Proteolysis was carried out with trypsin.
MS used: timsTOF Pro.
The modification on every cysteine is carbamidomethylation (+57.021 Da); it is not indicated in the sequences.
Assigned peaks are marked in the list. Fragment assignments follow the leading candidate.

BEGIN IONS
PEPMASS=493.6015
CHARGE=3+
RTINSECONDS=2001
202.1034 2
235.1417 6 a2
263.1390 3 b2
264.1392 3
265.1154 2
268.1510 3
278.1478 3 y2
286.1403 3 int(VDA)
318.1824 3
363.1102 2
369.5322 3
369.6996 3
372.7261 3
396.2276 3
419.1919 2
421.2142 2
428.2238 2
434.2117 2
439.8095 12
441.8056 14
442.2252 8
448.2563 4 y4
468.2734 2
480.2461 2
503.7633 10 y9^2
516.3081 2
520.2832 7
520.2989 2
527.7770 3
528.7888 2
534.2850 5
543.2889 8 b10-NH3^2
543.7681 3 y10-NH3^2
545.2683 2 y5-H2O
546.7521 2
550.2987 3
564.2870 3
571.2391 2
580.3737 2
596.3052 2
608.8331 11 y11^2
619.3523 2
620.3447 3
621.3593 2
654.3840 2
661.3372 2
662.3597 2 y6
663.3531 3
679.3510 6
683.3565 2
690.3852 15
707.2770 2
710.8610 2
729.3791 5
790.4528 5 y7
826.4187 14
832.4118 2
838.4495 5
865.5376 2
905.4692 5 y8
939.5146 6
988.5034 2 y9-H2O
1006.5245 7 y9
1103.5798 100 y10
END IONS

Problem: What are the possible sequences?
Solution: YVIPTDKVDAVMK (0.99)